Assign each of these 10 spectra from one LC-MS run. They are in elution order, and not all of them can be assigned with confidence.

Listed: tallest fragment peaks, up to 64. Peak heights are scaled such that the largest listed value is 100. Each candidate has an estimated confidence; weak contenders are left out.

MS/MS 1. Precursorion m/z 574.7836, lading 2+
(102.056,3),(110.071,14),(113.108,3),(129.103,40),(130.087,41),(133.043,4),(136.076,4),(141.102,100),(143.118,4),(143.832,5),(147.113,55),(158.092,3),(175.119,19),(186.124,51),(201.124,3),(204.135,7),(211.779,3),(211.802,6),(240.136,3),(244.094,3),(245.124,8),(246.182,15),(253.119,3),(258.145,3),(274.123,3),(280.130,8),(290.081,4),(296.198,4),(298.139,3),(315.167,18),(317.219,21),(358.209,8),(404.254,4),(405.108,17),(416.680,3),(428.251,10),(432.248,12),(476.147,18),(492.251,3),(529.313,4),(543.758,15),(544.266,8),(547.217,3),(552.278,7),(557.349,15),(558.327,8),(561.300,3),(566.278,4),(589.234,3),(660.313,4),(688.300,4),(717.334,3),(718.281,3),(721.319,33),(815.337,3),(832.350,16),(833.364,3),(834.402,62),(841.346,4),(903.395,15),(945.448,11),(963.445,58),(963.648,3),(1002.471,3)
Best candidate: K[Carbamidomethyl]EIC[Carbamidomethyl]EDAVK
Match probability: 0.70
Also possible: [Carbamidomethyl]-KEIC[Carbamidomethyl]EDAVK, 0.20
These differ only in where the modification sits.
Annotated peaks for the first candidate:
(102.056,3) Imm-E,(110.071,14) ?,(113.108,3) ?,(129.103,40) y1-H2O,(130.087,41) y1-NH3,(133.043,4) Imm-C(cam),(136.076,4) ?,(141.102,100) ?,(143.118,4) ?,(143.832,5) ?,(147.113,55) y1,(158.092,3) ?,(175.119,19) ?,(186.124,51) ?,(201.124,3) ?,(204.135,7) ?,(211.779,3) ?,(211.802,6) ?,(240.136,3) ?,(244.094,3) ?,(245.124,8) ?,(246.182,15) y2,(253.119,3) ?,(258.145,3) ?,(274.123,3) IC[Carbamidomethyl] internal,(280.130,8) ?,(290.081,4) C[Carbamidomethyl]E internal,(296.198,4) ?,(298.139,3) b2-NH3,(315.167,18) b2,(317.219,21) y3,(358.209,8) ?,(404.254,4) ?,(405.108,17) C[Carbamidomethyl]ED internal,(416.680,3) b6++,(428.251,10) b3,(432.248,12) y4,(476.147,18) C[Carbamidomethyl]EDA internal,(492.251,3) ?,(529.313,4) ?,(543.758,15) ?,(544.266,8) y5-NH3,(547.217,3) ?,(552.278,7) ?,(557.349,15) ?,(558.327,8) ?,(561.300,3) ?,(566.278,4) p-NH3++,(589.234,3) ?,(660.313,4) ?,(688.300,4) ?,(717.334,3) b5,(718.281,3) ?,(721.319,33) y6,(815.337,3) b6-NH3,(832.350,16) b6,(833.364,3) ?,(834.402,62) y7,(841.346,4) ?,(903.395,15) b7,(945.448,11) y8-H2O,(963.445,58) y8,(963.648,3) ?,(1002.471,3) b8

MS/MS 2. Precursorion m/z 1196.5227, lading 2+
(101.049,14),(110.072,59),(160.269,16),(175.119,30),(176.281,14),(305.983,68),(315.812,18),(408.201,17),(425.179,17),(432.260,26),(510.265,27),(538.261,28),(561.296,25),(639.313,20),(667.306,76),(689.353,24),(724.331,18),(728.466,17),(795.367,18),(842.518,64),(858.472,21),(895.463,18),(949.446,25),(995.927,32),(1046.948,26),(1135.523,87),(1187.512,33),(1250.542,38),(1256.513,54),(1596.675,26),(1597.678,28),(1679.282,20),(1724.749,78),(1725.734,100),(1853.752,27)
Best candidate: IGETHEGASQMDWMEQEKER as its M+1 isotope
Match probability: 0.99
Also possible: nothing close
Matched intensity: 66%
Annotated peaks:
(101.049,14) ?,(110.072,59) Imm-H,(160.269,16) ?,(175.119,30) y1,(176.281,14) ?,(305.983,68) ?,(315.812,18) ?,(408.201,17) ?,(425.179,17) GETH internal,(432.260,26) y3,(510.265,27) a5,(538.261,28) b5,(561.296,25) y4,(639.313,20) a6,(667.306,76) b6,(689.353,24) y5,(724.331,18) b7,(728.466,17) ?,(795.367,18) b8,(842.518,64) ?,(858.472,21) ?,(895.463,18) ?,(949.446,25) y7,(995.927,32) y16++,(1046.948,26) ?,(1135.523,87) y8,(1187.512,33) p-NH3++,(1250.542,38) y9,(1256.513,54) b12,(1596.675,26) y12,(1597.678,28) y12 13C,(1679.282,20) ?,(1724.749,78) y14,(1725.734,100) ?,(1853.752,27) y15

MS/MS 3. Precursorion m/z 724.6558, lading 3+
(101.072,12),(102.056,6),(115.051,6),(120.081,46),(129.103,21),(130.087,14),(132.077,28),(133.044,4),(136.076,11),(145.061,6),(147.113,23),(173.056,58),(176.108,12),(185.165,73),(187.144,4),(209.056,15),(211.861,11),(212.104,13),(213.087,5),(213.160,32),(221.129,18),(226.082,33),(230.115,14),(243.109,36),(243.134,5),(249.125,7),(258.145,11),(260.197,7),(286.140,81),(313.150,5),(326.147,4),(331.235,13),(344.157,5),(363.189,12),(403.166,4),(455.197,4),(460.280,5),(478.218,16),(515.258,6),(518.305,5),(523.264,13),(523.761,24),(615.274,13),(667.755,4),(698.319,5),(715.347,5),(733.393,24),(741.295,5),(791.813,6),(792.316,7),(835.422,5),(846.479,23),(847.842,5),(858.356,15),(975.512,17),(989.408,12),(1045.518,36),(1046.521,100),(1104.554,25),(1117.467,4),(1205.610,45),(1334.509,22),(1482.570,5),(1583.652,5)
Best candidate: LVFTQTFGC[Carbamidomethyl]QMNEHDSEK as its M+1 isotope
Match probability: 0.98
Also possible: nothing close
Matched intensity: 32%
Annotated peaks:
(101.072,12) Imm-Q,(102.056,6) Imm-E,(115.051,6) ?,(120.081,46) Imm-F,(129.103,21) y1-H2O,(130.087,14) y1-NH3,(132.077,28) ?,(133.044,4) Imm-C(cam),(136.076,11) ?,(145.061,6) ?,(147.113,23) y1,(173.056,58) ?,(176.108,12) ?,(185.165,73) a2,(187.144,4) ?,(209.056,15) ?,(211.861,11) ?,(212.104,13) ?,(213.087,5) ?,(213.160,32) b2,(221.129,18) ?,(226.082,33) ?,(230.115,14) ?,(243.109,36) ?,(243.134,5) ?,(249.125,7) ?,(258.145,11) y2-H2O,(260.197,7) ?,(286.140,81) ?,(313.150,5) ?,(326.147,4) ?,(331.235,13) ?,(344.157,5) ?,(363.189,12) y3,(403.166,4) ?,(455.197,4) ?,(460.280,5) ?,(478.218,16) y4,(515.258,6) ?,(518.305,5) ?,(523.264,13) ?,(523.761,24) ?,(615.274,13) y5,(667.755,4) y11++,(698.319,5) ?,(715.347,5) ?,(733.393,24) ?,(741.295,5) y12++,(791.813,6) y13++,(792.316,7) y13++ 13C,(835.422,5) ?,(846.479,23) ?,(847.842,5) ?,(858.356,15) y7,(975.512,17) ?,(989.408,12) y8,(1045.518,36) ?,(1046.521,100) ?,(1104.554,25) ?,(1117.467,4) y9,(1205.610,45) ?,(1334.509,22) y11,(1482.570,5) ?,(1583.652,5) ?

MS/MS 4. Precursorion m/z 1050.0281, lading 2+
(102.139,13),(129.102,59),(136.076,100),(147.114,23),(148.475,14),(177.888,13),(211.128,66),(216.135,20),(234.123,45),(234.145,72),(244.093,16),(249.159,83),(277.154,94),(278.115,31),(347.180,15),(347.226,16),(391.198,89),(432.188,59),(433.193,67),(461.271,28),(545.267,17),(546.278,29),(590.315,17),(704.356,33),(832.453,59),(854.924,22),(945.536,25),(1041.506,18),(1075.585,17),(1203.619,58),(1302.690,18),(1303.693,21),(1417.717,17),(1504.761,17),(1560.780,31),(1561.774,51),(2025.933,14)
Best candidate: IYNFGSN[Deamidated]VEELKNENISK
Match probability: 0.80
Also possible: IYNFGSNVEELKNENISK as its M+1 isotope, 0.10
The extra dalton could be deamidation or an isotope peak.
Annotated peaks for the first candidate:
(102.139,13) ?,(129.102,59) y1-H2O,(136.076,100) Imm-Y,(147.114,23) y1,(148.475,14) ?,(177.888,13) ?,(211.128,66) ?,(216.135,20) y2-H2O,(234.123,45) ?,(234.145,72) y2,(244.093,16) NE internal,(249.159,83) a2,(277.154,94) b2,(278.115,31) YN internal,(347.180,15) ?,(347.226,16) y3,(391.198,89) b3,(432.188,59) ?,(433.193,67) ?,(461.271,28) y4,(545.267,17) ?,(546.278,29) ?,(590.315,17) y5,(704.356,33) y6,(832.453,59) y7,(854.924,22) y15++,(945.536,25) y8,(1041.506,18) p-NH3++,(1075.585,17) ?,(1203.619,58) y10,(1302.690,18) y11,(1303.693,21) y11 13C,(1417.717,17) y12,(1504.761,17) y13,(1560.780,31) ?,(1561.774,51) y14,(2025.933,14) ?

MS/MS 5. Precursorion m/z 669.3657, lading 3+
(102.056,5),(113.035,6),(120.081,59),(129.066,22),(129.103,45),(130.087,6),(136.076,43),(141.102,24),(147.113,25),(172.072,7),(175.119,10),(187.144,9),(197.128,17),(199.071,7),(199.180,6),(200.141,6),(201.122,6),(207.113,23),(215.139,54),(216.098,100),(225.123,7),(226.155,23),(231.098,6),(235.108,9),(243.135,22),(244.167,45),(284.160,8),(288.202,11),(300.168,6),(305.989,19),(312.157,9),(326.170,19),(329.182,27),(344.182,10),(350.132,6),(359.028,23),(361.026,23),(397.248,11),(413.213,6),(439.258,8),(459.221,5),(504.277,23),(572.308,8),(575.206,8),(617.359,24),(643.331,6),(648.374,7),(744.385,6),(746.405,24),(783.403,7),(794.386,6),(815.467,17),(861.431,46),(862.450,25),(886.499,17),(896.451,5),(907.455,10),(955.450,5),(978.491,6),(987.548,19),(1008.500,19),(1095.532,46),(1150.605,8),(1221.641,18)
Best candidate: TNLIETIAYTANTN[Deamidated]KIPK
Match probability: 0.50
Also possible: TNLIETIAYTAN[Deamidated]TNKIPK, 0.45
These differ only in where the modification sits.
Annotated peaks for the first candidate:
(102.056,5) Imm-E,(113.035,6) ?,(120.081,59) ?,(129.066,22) ?,(129.103,45) y1-H2O,(130.087,6) y1-NH3,(136.076,43) Imm-Y,(141.102,24) ?,(147.113,25) y1,(172.072,7) ?,(175.119,10) ?,(187.144,9) ?,(197.128,17) ?,(199.071,7) b2-NH3,(199.180,6) ?,(200.141,6) ?,(201.122,6) ?,(207.113,23) ?,(215.139,54) ?,(216.098,100) b2,(225.123,7) ?,(226.155,23) y2-H2O,(231.098,6) ?,(235.108,9) ?,(243.135,22) ?,(244.167,45) y2,(284.160,8) ?,(288.202,11) ?,(300.168,6) ?,(305.989,19) ?,(312.157,9) b3-NH3,(326.170,19) IET-H2O internal,(329.182,27) b3,(344.182,10) IET internal,(350.132,6) ?,(359.028,23) ?,(361.026,23) ?,(397.248,11) ?,(413.213,6) ?,(439.258,8) ?,(459.221,5) NTN[Deamidated]K internal,(504.277,23) ?,(572.308,8) ?,(575.206,8) ?,(617.359,24) ?,(643.331,6) ?,(648.374,7) ?,(744.385,6) ?,(746.405,24) ?,(783.403,7) ?,(794.386,6) ?,(815.467,17) y7,(861.431,46) ?,(862.450,25) ?,(886.499,17) y8,(896.451,5) ?,(907.455,10) ?,(955.450,5) ?,(978.491,6) ?,(987.548,19) y9,(1008.500,19) ?,(1095.532,46) ?,(1150.605,8) y10,(1221.641,18) y11

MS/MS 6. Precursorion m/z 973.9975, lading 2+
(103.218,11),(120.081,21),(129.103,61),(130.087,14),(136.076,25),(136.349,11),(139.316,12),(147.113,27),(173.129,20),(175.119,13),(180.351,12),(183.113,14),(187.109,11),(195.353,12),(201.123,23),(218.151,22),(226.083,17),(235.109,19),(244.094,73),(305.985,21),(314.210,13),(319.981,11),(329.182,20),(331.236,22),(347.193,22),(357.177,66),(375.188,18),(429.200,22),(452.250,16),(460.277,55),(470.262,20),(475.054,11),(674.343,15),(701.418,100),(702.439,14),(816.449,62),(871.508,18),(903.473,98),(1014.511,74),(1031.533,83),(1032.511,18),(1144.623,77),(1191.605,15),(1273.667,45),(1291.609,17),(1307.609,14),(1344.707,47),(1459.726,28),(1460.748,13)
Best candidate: SSSILDAEIQSN[Deamidated]GALELAK
Match probability: 0.99
Also possible: nothing close
Matched intensity: 76%
Annotated peaks:
(103.218,11) ?,(120.081,21) ?,(129.103,61) y1-H2O,(130.087,14) y1-NH3,(136.076,25) ?,(136.349,11) ?,(139.316,12) ?,(147.113,27) y1,(173.129,20) ?,(175.119,13) ?,(180.351,12) ?,(183.113,14) ?,(187.109,11) ?,(195.353,12) ?,(201.123,23) y2-NH3,(218.151,22) y2,(226.083,17) ?,(235.109,19) ?,(244.094,73) b3-H2O,(305.985,21) ?,(314.210,13) y3-NH3,(319.981,11) ?,(329.182,20) IQS internal,(331.236,22) y3,(347.193,22) a4,(357.177,66) b4-H2O,(375.188,18) b4,(429.200,22) LDAE internal,(452.250,16) y9++,(460.277,55) y4,(470.262,20) b5-H2O,(475.054,11) ?,(674.343,15) b7,(701.418,100) y7,(702.439,14) ?,(816.449,62) y8,(871.508,18) ?,(903.473,98) y9,(1014.511,74) y10-NH3,(1031.533,83) y10,(1032.511,18) ?,(1144.623,77) y11,(1191.605,15) ?,(1273.667,45) y12,(1291.609,17) ?,(1307.609,14) ?,(1344.707,47) y13,(1459.726,28) y14,(1460.748,13) ?

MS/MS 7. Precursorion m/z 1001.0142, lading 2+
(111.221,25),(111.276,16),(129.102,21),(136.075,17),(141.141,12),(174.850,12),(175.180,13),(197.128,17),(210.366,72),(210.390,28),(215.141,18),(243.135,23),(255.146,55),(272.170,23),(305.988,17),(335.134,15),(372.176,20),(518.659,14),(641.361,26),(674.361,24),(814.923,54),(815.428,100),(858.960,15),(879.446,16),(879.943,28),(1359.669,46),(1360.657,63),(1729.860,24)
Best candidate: LEEIRPIWC[Carbamidomethyl]ETGMIPR as its M+1 isotope
Match probability: 0.85
Also possible: nothing close
Matched intensity: 53%
Annotated peaks:
(111.221,25) ?,(111.276,16) ?,(129.102,21) ?,(136.075,17) ?,(141.141,12) ?,(174.850,12) ?,(175.180,13) ?,(197.128,17) ?,(210.366,72) ?,(210.390,28) ?,(215.141,18) a2,(243.135,23) b2,(255.146,55) y2-NH3,(272.170,23) y2,(305.988,17) ?,(335.134,15) ?,(372.176,20) b3,(518.659,14) ?,(641.361,26) b5,(674.361,24) y6,(814.923,54) y13++,(815.428,100) y13++ 13C,(858.960,15) ?,(879.446,16) y14++,(879.943,28) y14++ 13C,(1359.669,46) y11,(1360.657,63) ?,(1729.860,24) ?

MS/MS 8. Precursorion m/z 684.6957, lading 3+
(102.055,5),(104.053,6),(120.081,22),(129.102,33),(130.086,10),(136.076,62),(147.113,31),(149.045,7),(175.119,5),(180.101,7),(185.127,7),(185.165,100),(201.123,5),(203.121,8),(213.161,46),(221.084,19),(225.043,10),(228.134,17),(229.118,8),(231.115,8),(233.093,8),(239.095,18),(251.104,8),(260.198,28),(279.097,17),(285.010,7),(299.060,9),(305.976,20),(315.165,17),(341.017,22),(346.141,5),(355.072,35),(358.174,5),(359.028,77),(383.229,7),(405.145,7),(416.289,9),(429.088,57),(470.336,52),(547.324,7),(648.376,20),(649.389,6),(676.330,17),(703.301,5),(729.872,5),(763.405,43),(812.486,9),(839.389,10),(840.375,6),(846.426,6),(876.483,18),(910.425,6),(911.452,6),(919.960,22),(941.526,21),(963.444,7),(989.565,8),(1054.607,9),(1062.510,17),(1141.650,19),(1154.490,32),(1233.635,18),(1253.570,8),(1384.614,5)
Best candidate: IVFSENKDELIDTMGVLK as its M+1 isotope
Match probability: 0.99
Also possible: nothing close
Matched intensity: 41%
Annotated peaks:
(102.055,5) Imm-E,(104.053,6) Imm-M,(120.081,22) Imm-F,(129.102,33) y1-H2O,(130.086,10) y1-NH3,(136.076,62) ?,(147.113,31) y1,(149.045,7) ?,(175.119,5) ?,(180.101,7) ?,(185.127,7) ?,(185.165,100) a2,(201.123,5) ?,(203.121,8) ?,(213.161,46) b2,(221.084,19) ?,(225.043,10) ?,(228.134,17) ?,(229.118,8) ?,(231.115,8) ?,(233.093,8) ?,(239.095,18) ?,(251.104,8) ?,(260.198,28) y2,(279.097,17) ?,(285.010,7) ?,(299.060,9) ?,(305.976,20) ?,(315.165,17) ?,(341.017,22) ?,(346.141,5) ?,(355.072,35) ?,(358.174,5) NKD internal,(359.028,77) ?,(383.229,7) ?,(405.145,7) DTMG internal,(416.289,9) y4,(429.088,57) ?,(470.336,52) ?,(547.324,7) y5,(648.376,20) y6,(649.389,6) ?,(676.330,17) ?,(703.301,5) ?,(729.872,5) y13-NH3++,(763.405,43) y7,(812.486,9) ?,(839.389,10) ?,(840.375,6) ?,(846.426,6) y15++,(876.483,18) y8,(910.425,6) ?,(911.452,6) y16-NH3++,(919.960,22) y16++,(941.526,21) ?,(963.444,7) ?,(989.565,8) y9,(1054.607,9) ?,(1062.510,17) b9,(1141.650,19) ?,(1154.490,32) ?,(1233.635,18) y11,(1253.570,8) ?,(1384.614,5) ?

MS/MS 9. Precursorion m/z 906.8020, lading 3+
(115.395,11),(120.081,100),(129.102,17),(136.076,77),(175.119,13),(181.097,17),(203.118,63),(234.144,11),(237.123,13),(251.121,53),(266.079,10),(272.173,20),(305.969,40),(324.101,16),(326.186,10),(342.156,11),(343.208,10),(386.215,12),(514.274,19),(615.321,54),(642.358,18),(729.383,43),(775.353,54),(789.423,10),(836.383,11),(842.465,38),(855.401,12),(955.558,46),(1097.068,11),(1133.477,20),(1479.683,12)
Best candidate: YC[Carbamidomethyl]ANIVDTQLKNNEVILSGEIPAR as its M+1 isotope
Match probability: 0.80
Also possible: nothing close
Annotated peaks:
(115.395,11) ?,(120.081,100) ?,(129.102,17) ?,(136.076,77) Imm-Y,(175.119,13) y1,(181.097,17) ?,(203.118,63) ?,(234.144,11) ?,(237.123,13) ?,(251.121,53) ?,(266.079,10) ?,(272.173,20) ?,(305.969,40) ?,(324.101,16) b2,(326.186,10) y3-NH3,(342.156,11) ?,(343.208,10) y3,(386.215,12) ?,(514.274,19) ?,(615.321,54) ?,(642.358,18) y6,(729.383,43) y7,(775.353,54) ?,(789.423,10) ?,(836.383,11) ?,(842.465,38) y8,(855.401,12) ?,(955.558,46) y9,(1097.068,11) ?,(1133.477,20) ?,(1479.683,12) ?

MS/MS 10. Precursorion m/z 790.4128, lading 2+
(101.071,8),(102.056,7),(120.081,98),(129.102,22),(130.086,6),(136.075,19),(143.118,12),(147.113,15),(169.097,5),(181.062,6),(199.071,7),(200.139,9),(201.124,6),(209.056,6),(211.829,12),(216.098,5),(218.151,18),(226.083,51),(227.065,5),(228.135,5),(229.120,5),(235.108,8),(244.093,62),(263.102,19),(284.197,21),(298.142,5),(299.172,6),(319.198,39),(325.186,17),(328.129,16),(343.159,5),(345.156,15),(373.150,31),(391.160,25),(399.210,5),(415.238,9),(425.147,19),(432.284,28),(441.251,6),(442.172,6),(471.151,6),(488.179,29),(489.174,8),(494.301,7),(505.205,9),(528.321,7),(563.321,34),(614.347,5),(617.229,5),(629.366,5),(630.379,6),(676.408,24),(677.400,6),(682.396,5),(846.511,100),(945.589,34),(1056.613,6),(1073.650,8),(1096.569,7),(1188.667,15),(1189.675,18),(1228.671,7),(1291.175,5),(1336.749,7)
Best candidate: ENFDQVGIIMLTAK as its M+1 isotope
Match probability: 0.99
Also possible: nothing close
Matched intensity: 77%
Annotated peaks:
(101.071,8) Imm-Q,(102.056,7) a1,(120.081,98) Imm-F,(129.102,22) y1-H2O,(130.086,6) y1-NH3,(136.075,19) ?,(143.118,12) ?,(147.113,15) y1,(169.097,5) ?,(181.062,6) ?,(199.071,7) ?,(200.139,9) y2-H2O,(201.124,6) y2-NH3,(209.056,6) ?,(211.829,12) ?,(216.098,5) a2,(218.151,18) y2,(226.083,51) b2-H2O,(227.065,5) b2-NH3,(228.135,5) QV internal,(229.120,5) ?,(235.108,8) FD-CO internal,(244.093,62) b2,(263.102,19) FD internal,(284.197,21) GII internal,(298.142,5) ?,(299.172,6) ?,(319.198,39) y3,(325.186,17) ?,(328.129,16) ?,(343.159,5) DQV internal,(345.156,15) ?,(373.150,31) b3-H2O,(391.160,25) b3,(399.210,5) ?,(415.238,9) GIIM internal,(425.147,19) ?,(432.284,28) y4,(441.251,6) ?,(442.172,6) ?,(471.151,6) ?,(488.179,29) b4-H2O,(489.174,8) ?,(494.301,7) ?,(505.205,9) NFDQ internal,(528.321,7) y10-H2O++,(563.321,34) y5,(614.347,5) ?,(617.229,5) b5-NH3,(629.366,5) ?,(630.379,6) ?,(676.408,24) y6,(677.400,6) ?,(682.396,5) ?,(846.511,100) y8,(945.589,34) y9,(1056.613,6) y10-NH3,(1073.650,8) y10,(1096.569,7) ?,(1188.667,15) y11,(1189.675,18) y11 13C,(1228.671,7) ?,(1291.175,5) ?,(1336.749,7) ?

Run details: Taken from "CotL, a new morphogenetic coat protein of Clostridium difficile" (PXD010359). Sample species: Clostridioides difficile 630. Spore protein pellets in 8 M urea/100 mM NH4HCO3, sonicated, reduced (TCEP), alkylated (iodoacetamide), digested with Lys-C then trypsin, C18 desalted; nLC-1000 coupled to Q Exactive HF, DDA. Experimental condition: strain: 630; material: spores; extract: total spore proteins, urea 8 M. Digestion was done with trypsin. Mass spectrometer Q Exactive HF, fragmentation HCD.